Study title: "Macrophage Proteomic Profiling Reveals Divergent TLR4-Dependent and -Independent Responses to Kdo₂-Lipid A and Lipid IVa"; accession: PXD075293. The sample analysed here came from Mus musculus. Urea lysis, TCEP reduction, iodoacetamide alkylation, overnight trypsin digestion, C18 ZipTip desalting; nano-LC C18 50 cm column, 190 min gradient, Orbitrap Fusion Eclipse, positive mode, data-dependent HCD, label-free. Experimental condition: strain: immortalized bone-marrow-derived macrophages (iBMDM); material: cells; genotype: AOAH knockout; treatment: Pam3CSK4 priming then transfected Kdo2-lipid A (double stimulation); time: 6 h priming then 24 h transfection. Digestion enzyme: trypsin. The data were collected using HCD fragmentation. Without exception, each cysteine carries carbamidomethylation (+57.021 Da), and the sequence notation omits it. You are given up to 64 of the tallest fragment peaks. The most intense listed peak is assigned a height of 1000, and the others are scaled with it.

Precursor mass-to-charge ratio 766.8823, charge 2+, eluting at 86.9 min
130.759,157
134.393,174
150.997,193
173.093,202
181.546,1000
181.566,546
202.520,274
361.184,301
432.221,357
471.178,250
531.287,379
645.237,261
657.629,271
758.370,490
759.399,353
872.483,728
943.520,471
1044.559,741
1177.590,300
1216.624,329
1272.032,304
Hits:
1. DNSTATALEVVAGER (prob. 99%)
Molecular formula: C62H105N19O26
Error: +1.5 ppm
Intensity explained: 53%
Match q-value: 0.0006
Taxon: Mus musculus
Precursor neutral mass: 1531.750 Da
Order not shown by the fragments: D1-A5, E9-V10, G13-R15
Peak annotations:
- y3, 361.184
- y4, 432.221
- y5, 531.287
- y7, 759.399
- y8, 872.483
- y9, 943.520
- y10, 1044.559
- b5-H2O, 471.178
- prec-NH3^2, 758.370
- internal-TA, 173.093